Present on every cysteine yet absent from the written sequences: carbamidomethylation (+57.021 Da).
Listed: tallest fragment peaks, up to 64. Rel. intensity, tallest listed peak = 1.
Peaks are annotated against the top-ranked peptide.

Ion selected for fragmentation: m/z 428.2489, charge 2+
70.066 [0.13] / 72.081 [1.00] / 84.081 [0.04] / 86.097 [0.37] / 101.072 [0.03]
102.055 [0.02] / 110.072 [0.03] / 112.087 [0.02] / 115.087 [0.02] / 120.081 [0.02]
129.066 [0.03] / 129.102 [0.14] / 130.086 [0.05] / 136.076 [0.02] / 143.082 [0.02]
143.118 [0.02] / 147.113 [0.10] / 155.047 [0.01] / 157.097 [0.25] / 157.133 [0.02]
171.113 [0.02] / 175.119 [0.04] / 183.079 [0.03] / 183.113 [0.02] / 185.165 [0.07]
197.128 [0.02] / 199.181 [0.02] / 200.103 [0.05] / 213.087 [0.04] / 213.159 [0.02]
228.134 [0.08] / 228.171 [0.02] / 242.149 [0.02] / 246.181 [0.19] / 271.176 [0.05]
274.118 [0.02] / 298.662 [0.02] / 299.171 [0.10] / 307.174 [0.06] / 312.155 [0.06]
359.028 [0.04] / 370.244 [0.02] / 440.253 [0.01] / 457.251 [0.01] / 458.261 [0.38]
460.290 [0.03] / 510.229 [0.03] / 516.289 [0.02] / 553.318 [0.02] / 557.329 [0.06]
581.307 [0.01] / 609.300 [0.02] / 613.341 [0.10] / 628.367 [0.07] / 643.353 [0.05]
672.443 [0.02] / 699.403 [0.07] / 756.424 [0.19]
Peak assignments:
y1 147.113
y2 246.181
y4 458.261
y5 557.329
y6 628.367
y7 699.403
y8 756.424
b2 157.097
b3 228.134
b4 299.171
y1-NH3 130.086
y2-H2O 228.171
y4-H2O 440.253
a2 129.102
a4 271.176
int GA-CO 101.072
int AA-CO 115.087
int GA 129.066
int AA 143.082
int AV-CO 143.118
int AV 171.113
int VP 197.128
int GAA 200.103
int PD 213.087
int AAV 242.149
int VPD 312.155
imm(P) 70.066
imm(V) 72.081
imm(K-NH3) 84.081
First choice: VGAAVPDVK (very high, 99%)
Modifications: none | Elemental formula: C38H66N10O12 | Calculated mass: 854.4862 Da | Precursor error: -3.4 ppm | Matched intensity: 73% | Backbone bonds with an ion: 7 of 8 | Neutral mass: 854.483 Da | Order not shown by the fragments: P6-D7

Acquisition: This one is from Methylocystis hydrogenophila. The sample: strain: SC2; material: cells. The digesting enzyme was trypsin. Note that the instrument was Q Exactive.